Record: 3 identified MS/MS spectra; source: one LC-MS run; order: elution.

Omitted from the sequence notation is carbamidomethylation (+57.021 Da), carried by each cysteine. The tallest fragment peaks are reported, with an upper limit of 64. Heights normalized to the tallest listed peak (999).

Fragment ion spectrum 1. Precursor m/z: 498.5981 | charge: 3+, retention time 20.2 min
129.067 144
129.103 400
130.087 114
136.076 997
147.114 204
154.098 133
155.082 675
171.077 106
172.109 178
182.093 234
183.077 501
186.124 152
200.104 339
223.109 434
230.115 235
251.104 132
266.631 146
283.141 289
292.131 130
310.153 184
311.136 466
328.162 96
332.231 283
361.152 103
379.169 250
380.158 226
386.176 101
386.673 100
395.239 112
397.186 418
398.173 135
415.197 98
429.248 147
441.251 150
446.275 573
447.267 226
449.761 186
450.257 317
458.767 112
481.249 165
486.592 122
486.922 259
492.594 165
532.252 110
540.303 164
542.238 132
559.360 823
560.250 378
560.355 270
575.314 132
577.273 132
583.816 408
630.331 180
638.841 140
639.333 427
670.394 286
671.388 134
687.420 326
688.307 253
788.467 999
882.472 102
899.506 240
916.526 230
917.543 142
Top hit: QAQSYQTQLNGKK, probability 0.99
Elemental formula: C63H104N20O22
Share of listed intensity explained: 72%
Cleavages seen: 10 of 12
Protein: Deuterosome assembly protein 1 (DEUP1, Q05D60)
Observed mass: 1492.772 Da
Ion assignments:
129.067 144 unknown
129.103 400 y1-18
130.087 114 y1-17
136.076 997 imm(Y)
147.114 204 y1
154.098 133 unknown
155.082 675 unknown
171.077 106 unknown
172.109 178 a2
182.093 234 b2-18
183.077 501 b2-17
186.124 152 int. GK
200.104 339 b2
223.109 434 int. SY-28
230.115 235 int. QT
251.104 132 int. SY
266.631 146 unknown
283.141 289 unknown
292.131 130 int. YQ
310.153 184 b3-18
311.136 466 b3-17
328.162 96 b3
332.231 283 y3
361.152 103 unknown
379.169 250 unknown
380.158 226 unknown
386.176 101 unknown
386.673 100 unknown
395.239 112 unknown
397.186 418 b4-18
398.173 135 b4-17
415.197 98 b4
429.248 147 y4-17
441.251 150 unknown
446.275 573 y4
447.267 226 unknown
449.761 186 y8-18(2+)
450.257 317 y8-17(2+)
458.767 112 y8(2+)
481.249 165 unknown
486.592 122 unknown
486.922 259 unknown
492.594 165 prec-18(3+)
532.252 110 unknown
540.303 164 y9(2+)
542.238 132 unknown
559.360 823 y5
560.250 378 b5-18
560.355 270 unknown
575.314 132 unknown
577.273 132 unknown
583.816 408 y10(2+)
630.331 180 unknown
638.841 140 y11-18(2+)
639.333 427 y11-17(2+)
670.394 286 y6-17
671.388 134 unknown
687.420 326 y6
688.307 253 b6-18
788.467 999 y7
882.472 102 unknown
899.506 240 y8-17
916.526 230 y8
917.543 142 unknown

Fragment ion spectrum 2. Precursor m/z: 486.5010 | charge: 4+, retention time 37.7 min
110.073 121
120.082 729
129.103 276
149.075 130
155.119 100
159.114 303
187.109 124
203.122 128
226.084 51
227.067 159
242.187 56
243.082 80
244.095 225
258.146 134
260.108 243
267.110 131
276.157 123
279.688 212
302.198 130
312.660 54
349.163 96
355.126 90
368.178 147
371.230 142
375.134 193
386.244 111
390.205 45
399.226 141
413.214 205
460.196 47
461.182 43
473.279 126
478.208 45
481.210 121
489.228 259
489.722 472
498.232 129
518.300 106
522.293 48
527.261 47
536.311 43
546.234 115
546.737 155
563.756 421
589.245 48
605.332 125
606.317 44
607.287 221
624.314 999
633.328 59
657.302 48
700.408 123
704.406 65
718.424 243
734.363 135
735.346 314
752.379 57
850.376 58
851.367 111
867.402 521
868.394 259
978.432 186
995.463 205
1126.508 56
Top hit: IKELFSVMQDQPNHEK, probability 0.99
Elemental formula: C85H135N23O27S
Share of listed intensity explained: 74%
Cleavages seen: 11 of 15
Protein: Deuterosome assembly protein 1 (DEUP1, Q05D60)
Observed mass: 1941.975 Da
Ion assignments:
110.073 121 imm(H)
120.082 729 imm(F)
129.103 276 y1-18
149.075 130 unknown
155.119 100 unknown
159.114 303 int. SV-28
187.109 124 int. SV
203.122 128 unknown
226.084 51 unknown
227.067 159 unknown
242.187 56 b2
243.082 80 unknown
244.095 225 int. QD
258.146 134 y2-18
260.108 243 int. MQ
267.110 131 int. HE
276.157 123 y2
279.688 212 unknown
302.198 130 unknown
312.660 54 y5(2+)
349.163 96 int. PNH
355.126 90 unknown
368.178 147 y6-17(2+)
371.230 142 b3
375.134 193 int. MQD
386.244 111 unknown
390.205 45 int. ELF
399.226 141 unknown
413.214 205 y3
460.196 47 unknown
461.182 43 unknown
473.279 126 unknown
478.208 45 int. PNHE
481.210 121 unknown
489.228 259 y8-18(2+)
489.722 472 y8-17(2+)
498.232 129 y8(2+)
518.300 106 int. KELF
522.293 48 unknown
527.261 47 y4
536.311 43 unknown
546.234 115 unknown
546.737 155 unknown
563.756 421 y9(2+)
589.245 48 unknown
605.332 125 unknown
606.317 44 unknown
607.287 221 y5-17
624.314 999 y5
633.328 59 unknown
657.302 48 unknown
700.408 123 b6-18
704.406 65 unknown
718.424 243 b6
734.363 135 y6-18
735.346 314 y6-17
752.379 57 y6
850.376 58 y7-17
851.367 111 unknown
867.402 521 y7
868.394 259 unknown
978.432 186 y8-17
995.463 205 y8
1126.508 56 y9

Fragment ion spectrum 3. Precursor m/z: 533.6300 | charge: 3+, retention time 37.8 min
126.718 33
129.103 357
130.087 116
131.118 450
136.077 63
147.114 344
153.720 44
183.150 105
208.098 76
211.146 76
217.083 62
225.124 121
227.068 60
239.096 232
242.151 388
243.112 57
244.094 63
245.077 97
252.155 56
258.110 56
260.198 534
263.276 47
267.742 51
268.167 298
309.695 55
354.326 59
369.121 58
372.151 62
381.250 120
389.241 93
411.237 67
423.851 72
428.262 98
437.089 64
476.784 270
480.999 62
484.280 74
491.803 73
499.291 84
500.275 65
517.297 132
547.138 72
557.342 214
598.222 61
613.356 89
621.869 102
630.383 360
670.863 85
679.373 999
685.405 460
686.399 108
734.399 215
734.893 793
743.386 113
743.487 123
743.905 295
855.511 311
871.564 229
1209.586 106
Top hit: LQDENQKLLQELK, probability 0.90
Elemental formula: C69H119N19O24
Share of listed intensity explained: 58%
Cleavages seen: 8 of 12
Protein: Deuterosome assembly protein 1 (DEUP1, Q05D60)
Observed mass: 1597.868 Da
Ion assignments:
126.718 33 unknown
129.103 357 y1-18
130.087 116 y1-17
131.118 450 unknown
136.077 63 unknown
147.114 344 y1
153.720 44 unknown
183.150 105 unknown
208.098 76 unknown
211.146 76 unknown
217.083 62 int. DE-28
225.124 121 b2-17
227.068 60 int. DE-18
239.096 232 unknown
242.151 388 b2
243.112 57 int. NQ
244.094 63 int. QD
245.077 97 int. DE
252.155 56 unknown
258.110 56 int. QE
260.198 534 y2
263.276 47 unknown
267.742 51 unknown
268.167 298 unknown
309.695 55 unknown
354.326 59 unknown
369.121 58 unknown
372.151 62 int. ENQ
381.250 120 unknown
389.241 93 y3
411.237 67 unknown
423.851 72 unknown
428.262 98 unknown
437.089 64 unknown
476.784 270 unknown
480.999 62 unknown
484.280 74 int. LLQE
491.803 73 y8-17(2+)
499.291 84 y4-18
500.275 65 y4-17
517.297 132 y4
547.138 72 unknown
557.342 214 y9(2+)
598.222 61 unknown
613.356 89 y5-17
621.869 102 unknown
630.383 360 y5
670.863 85 y11-17(2+)
679.373 999 y11(2+)
685.405 460 unknown
686.399 108 unknown
734.399 215 y12-18(2+)
734.893 793 y12-17(2+)
743.386 113 unknown
743.487 123 unknown
743.905 295 unknown
855.511 311 unknown
871.564 229 y7
1209.586 106 unknown

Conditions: Organism of origin: Homo sapiens. Digested with trypsin. The peptide ions were fragmented by HCD.